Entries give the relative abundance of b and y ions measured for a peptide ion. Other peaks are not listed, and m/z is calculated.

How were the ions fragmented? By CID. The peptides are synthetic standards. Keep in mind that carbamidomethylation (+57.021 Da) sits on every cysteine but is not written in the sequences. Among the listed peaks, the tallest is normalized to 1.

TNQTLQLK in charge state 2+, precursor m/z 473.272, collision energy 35
147.1128;0.06 y1
216.0979;0.35 b2
251.1734;0.01 y4^2
260.1969;0.23 y2
344.1565;0.12 b3
365.7265;0.10 y6^2
388.2554;0.24 y3
422.7480;0.11 y7^2
445.2041;0.11 b4
501.3395;0.29 y4
558.2882;0.09 b5
602.3872;0.57 y5
686.3468;0.07 b6
730.4457;1.00 y6
799.4308;0.08 b7
844.4887;0.02 y7

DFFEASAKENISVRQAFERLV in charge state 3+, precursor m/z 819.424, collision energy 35
231.1703;0.01 y2
263.1026;0.05 b2
332.1949;0.01 y5^2
387.2714;0.04 y3
410.1711;0.04 b3
431.7427;0.01 y7^2
509.7932;0.01 y8^2
513.2324;0.01 b9^2
516.3140;0.01 y4
539.2136;0.03 b4
559.3275;0.02 y9^2
570.2538;0.01 b10^2
602.8435;0.04 y10^2
610.2507;0.04 b5
626.7958;0.01 b11^2
659.3855;0.02 y11^2
663.3824;0.03 y5
670.3119;0.01 b12^2
697.2828;0.02 b6
716.4070;0.10 y12^2
734.4196;0.03 y6
768.3199;0.02 b7
797.8966;0.03 b14^2
844.9758;0.22 y14^2
862.4781;0.04 y7
880.4943;0.44 y15^2
896.4149;0.01 b8
897.4445;0.02 b16^2
924.0103;1.00 y16^2
959.5289;0.51 y17^2
970.9787;0.01 b17^2
1018.5792;0.01 y8
1025.4574;0.26 b9
1035.5000;0.04 b18^2
1097.5844;0.42 y19^2
1113.5505;0.01 b19^2
1117.6477;0.01 y9
1139.5004;0.01 b10
1204.6797;0.01 y10
1252.5845;0.01 b11
1317.7638;0.01 y11
1339.6165;0.01 b12
1431.8066;0.01 y12
1438.6849;0.01 b13
1560.8492;0.01 y13
1759.9813;0.01 y15
1793.8817;0.01 b16

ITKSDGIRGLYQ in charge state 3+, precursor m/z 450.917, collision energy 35
147.0764;0.09 y1
172.1206;0.01 b3^2
215.1390;0.03 b2
273.1501;0.06 b5^2
301.6609;0.01 b6^2
310.1397;0.11 y2
318.6768;0.01 y5^2
343.2340;0.01 b3
358.2029;0.01 b7^2
375.2189;0.01 y6^2
403.7296;0.02 y7^2
423.2238;0.01 y3
430.2660;0.02 b4
436.2534;0.29 b8^2
461.2431;0.01 y8^2
464.7642;0.01 b9^2
480.2453;0.01 y4
504.7591;0.01 y9^2
521.3062;0.32 b10^2
545.2930;0.01 b5
568.8066;0.06 y10^2
602.3144;0.01 b6
602.8379;1.00 b11^2
619.3304;0.11 y11^2
636.3464;0.09 y5
715.3985;0.01 b7
749.4304;0.01 y6
806.4519;0.02 y7
871.4996;0.01 b8
921.4789;0.01 y8
928.5211;0.01 b9
1008.5109;0.01 y9
1041.6051;0.01 b10

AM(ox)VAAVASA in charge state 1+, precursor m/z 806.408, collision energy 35
248.1241;0.01 y3
318.1482;0.03 b3
347.1925;0.01 y4
389.1853;0.07 b4
418.2296;0.02 y5
460.2224;0.24 b5
489.2667;0.03 y6
559.2908;0.78 b6
588.3351;0.03 y7
630.3279;1.00 b7
717.3600;0.96 b8
735.3705;0.01 y8

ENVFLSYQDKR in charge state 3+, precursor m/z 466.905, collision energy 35
152.1106;0.01 y2^2
175.1190;0.01 y1
244.0928;0.02 b2
303.2139;0.03 y2
343.1612;0.01 b3
355.1850;0.07 y5^2
398.7010;1.00 y6^2
418.2408;0.01 y3
455.2431;0.81 y7^2
490.2296;0.02 b4
528.7773;0.86 y8^2
546.2994;0.01 y4
578.3115;0.14 y9^2
603.3137;0.01 b5
612.7984;0.01 b10^2
635.3329;0.01 y10^2
690.3457;0.01 b6
709.3628;0.01 y5
796.3948;0.01 y6
853.4091;0.01 b7
1096.4945;0.01 b9